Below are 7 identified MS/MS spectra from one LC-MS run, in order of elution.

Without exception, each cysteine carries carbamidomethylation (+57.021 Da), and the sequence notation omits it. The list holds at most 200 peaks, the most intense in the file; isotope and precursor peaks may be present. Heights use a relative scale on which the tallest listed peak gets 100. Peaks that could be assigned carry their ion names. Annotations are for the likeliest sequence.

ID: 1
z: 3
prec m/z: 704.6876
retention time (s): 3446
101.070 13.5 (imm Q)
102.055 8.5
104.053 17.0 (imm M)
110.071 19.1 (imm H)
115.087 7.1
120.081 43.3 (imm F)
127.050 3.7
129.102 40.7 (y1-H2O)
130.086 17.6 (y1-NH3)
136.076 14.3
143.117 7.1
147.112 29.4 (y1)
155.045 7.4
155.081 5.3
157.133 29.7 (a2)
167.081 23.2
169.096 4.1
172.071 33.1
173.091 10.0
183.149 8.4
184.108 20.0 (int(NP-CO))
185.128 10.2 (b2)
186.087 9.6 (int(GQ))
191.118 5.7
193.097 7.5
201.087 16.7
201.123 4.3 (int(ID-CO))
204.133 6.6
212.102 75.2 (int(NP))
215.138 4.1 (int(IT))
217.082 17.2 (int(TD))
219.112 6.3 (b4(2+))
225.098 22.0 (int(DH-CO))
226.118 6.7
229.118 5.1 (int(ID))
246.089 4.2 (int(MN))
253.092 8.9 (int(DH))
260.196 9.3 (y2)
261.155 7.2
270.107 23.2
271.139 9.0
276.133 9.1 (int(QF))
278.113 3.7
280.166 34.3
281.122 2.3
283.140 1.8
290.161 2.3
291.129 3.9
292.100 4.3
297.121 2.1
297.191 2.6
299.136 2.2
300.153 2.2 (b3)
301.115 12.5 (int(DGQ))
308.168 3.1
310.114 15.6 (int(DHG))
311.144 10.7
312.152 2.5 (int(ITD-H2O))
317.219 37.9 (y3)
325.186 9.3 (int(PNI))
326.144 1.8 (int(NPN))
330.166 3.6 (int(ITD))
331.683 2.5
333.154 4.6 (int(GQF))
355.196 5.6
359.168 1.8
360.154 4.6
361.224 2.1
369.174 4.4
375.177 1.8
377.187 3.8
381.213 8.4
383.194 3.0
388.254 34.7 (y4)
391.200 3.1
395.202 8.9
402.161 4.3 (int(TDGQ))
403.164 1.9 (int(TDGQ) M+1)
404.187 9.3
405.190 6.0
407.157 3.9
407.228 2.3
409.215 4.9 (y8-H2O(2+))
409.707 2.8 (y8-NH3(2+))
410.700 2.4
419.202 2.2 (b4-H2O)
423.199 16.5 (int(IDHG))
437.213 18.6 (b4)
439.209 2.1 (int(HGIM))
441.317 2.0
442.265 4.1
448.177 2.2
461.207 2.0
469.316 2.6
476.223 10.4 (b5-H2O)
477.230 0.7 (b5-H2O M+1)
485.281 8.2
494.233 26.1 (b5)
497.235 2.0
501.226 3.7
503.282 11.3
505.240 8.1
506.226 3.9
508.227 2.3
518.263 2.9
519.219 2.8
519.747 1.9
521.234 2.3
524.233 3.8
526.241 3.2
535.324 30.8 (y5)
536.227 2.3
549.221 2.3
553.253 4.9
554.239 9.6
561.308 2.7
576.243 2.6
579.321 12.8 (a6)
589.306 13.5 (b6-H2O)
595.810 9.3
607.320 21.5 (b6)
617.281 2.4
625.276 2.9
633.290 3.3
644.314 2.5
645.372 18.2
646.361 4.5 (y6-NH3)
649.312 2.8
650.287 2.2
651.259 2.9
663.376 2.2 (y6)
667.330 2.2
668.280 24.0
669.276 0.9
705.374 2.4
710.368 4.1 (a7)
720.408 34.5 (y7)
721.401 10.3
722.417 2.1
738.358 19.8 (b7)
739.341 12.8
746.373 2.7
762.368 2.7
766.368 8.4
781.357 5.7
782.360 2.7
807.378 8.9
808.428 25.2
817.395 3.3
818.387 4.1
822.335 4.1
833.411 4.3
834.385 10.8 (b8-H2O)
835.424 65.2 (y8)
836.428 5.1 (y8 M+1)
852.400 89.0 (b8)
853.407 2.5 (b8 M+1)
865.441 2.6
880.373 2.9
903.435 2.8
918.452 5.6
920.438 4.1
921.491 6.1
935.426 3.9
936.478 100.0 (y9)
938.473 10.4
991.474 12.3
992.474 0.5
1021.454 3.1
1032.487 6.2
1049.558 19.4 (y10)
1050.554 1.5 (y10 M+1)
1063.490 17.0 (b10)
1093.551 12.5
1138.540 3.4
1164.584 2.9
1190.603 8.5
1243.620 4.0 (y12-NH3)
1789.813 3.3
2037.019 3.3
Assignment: AIDHGIMNPNITDGQFAGLK (prob. 99%)
Another precursor seems to contribute: GNVFASSIQWDGK/2 at m/z 704.85, with 172.071 b2, 204.133 y2, 271.139 b3, 505.240 y4, 833.411 y7, 920.438 y8, 991.474 y9

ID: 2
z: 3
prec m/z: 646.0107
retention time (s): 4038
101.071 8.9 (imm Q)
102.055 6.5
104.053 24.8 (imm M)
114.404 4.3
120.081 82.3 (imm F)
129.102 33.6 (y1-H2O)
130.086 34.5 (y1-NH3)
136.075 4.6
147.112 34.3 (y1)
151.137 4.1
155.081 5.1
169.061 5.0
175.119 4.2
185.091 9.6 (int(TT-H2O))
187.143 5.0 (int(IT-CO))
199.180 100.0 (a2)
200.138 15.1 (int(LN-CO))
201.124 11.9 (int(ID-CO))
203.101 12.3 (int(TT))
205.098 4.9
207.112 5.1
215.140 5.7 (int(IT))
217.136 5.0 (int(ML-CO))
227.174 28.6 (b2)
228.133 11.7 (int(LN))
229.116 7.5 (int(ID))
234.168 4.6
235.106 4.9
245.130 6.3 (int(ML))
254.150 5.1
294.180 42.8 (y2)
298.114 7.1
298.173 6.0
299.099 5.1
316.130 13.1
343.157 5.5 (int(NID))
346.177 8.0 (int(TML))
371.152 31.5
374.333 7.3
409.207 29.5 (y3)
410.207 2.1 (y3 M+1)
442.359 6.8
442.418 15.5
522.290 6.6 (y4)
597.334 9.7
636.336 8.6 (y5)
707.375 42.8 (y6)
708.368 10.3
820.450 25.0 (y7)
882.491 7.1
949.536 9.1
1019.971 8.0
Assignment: LITTMLNNSQIANIDFK (prob. 99%)

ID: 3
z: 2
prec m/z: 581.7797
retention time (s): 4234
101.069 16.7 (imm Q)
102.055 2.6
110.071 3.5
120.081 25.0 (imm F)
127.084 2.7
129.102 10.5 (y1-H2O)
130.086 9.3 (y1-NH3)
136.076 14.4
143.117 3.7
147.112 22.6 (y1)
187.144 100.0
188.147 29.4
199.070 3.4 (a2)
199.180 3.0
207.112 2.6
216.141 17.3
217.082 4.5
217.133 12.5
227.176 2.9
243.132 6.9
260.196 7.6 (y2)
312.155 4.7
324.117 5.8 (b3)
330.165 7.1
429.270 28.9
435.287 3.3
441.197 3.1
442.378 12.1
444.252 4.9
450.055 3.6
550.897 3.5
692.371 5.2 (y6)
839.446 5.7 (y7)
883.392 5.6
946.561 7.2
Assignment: (pyro)-QDPFNNGFLK (prob. 90%)

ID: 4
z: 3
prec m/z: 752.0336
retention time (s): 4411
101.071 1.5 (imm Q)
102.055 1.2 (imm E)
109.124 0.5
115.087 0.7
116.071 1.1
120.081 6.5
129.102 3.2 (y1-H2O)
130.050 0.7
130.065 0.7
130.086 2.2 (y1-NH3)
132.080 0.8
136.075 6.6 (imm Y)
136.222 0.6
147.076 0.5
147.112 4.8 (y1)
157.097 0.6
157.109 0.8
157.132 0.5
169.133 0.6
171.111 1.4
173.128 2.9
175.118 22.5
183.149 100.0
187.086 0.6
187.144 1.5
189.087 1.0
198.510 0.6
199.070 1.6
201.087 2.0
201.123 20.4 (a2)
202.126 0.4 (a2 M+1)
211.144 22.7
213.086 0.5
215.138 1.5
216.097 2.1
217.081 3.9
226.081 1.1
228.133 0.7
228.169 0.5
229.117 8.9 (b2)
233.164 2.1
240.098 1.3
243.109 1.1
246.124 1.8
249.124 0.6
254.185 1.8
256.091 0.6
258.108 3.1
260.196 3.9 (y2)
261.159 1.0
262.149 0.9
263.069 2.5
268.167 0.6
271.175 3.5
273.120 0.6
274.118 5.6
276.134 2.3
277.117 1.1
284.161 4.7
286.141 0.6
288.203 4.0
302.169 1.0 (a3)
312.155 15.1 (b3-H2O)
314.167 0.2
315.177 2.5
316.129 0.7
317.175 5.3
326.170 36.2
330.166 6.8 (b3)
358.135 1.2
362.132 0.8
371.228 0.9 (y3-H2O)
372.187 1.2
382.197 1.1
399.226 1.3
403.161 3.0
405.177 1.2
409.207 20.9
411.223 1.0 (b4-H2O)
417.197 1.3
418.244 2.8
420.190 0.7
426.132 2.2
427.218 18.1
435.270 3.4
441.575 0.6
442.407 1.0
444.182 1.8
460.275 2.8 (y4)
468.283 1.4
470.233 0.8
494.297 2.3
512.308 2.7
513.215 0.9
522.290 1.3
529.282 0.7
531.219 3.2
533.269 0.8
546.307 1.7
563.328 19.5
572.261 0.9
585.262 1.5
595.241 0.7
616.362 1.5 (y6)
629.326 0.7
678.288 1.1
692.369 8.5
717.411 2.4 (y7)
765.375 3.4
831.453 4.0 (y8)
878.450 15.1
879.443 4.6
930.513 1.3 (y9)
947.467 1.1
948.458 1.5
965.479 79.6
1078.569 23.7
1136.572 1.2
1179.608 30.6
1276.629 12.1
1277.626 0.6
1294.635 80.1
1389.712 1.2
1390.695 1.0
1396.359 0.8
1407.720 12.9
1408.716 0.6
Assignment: DLTVNQDYM(ox)DLVNTGVAELK (prob. 90%)

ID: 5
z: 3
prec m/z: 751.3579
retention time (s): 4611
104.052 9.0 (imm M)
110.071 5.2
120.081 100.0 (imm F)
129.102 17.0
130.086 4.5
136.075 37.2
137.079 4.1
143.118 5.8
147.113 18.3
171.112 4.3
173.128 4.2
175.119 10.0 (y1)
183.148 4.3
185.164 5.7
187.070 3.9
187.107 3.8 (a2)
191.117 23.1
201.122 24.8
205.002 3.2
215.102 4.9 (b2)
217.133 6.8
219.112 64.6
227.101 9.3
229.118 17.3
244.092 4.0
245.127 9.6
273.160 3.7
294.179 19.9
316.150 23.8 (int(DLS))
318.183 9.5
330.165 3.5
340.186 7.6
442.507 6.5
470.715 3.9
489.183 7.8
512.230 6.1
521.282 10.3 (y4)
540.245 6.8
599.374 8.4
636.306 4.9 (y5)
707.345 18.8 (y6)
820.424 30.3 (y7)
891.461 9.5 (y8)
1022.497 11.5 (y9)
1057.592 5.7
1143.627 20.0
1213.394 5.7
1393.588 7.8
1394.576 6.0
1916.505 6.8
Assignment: VDIDLSIDDPM(ox)MALADQFAR (prob. 85%); else VDIDLSIDDPMM(ox)ALADQFAR (prob. 5%)

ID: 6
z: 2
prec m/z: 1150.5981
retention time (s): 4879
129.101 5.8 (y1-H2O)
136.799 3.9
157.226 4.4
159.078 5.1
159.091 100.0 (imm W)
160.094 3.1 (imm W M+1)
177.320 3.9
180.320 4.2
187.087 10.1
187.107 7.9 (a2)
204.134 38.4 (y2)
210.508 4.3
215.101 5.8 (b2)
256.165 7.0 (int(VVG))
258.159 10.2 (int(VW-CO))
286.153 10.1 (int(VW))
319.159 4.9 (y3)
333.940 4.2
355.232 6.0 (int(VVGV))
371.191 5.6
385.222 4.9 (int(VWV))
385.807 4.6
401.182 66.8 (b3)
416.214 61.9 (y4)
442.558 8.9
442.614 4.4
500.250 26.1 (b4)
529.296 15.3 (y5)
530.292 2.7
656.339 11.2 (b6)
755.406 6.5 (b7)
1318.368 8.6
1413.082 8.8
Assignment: DVWVVGVVVNQYNEGLLPDGK (prob. 90%)

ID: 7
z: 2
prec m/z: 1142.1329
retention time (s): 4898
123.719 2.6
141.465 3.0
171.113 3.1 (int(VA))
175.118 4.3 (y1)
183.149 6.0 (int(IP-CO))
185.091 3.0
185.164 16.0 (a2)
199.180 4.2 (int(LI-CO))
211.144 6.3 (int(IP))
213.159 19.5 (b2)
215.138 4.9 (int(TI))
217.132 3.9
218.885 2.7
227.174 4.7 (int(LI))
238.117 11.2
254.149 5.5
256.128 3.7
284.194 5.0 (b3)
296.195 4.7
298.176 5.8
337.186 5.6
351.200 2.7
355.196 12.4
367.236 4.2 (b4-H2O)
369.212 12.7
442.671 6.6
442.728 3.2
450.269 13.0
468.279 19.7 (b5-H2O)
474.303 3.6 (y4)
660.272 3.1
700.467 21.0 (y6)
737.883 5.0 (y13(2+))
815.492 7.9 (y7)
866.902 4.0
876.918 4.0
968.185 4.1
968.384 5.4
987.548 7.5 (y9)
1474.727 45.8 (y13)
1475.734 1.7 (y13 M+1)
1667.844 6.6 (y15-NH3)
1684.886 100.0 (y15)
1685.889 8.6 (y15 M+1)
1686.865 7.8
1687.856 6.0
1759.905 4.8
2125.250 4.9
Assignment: IVATTIPIPFNEGDDLISIVR (prob. 90%)

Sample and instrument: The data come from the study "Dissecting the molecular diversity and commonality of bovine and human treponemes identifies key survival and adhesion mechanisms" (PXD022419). Comparative genomics of bovine digital dermatitis treponemes, human treponemes and a bovine gastrointestinal treponeme, supported by shotgun proteomics of the sequenced strains grown in routine culture. Proteomes were used to confirm expression of genes unique to bovine strains, such as the phosphate utilisation cluster and the mannuronic acid sugar pathway. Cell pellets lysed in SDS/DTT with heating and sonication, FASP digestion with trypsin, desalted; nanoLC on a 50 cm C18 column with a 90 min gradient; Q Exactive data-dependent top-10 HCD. The sample: material: cell pellet. Enzymatic digestion was performed using trypsin. The measurements were made on Q Exactive.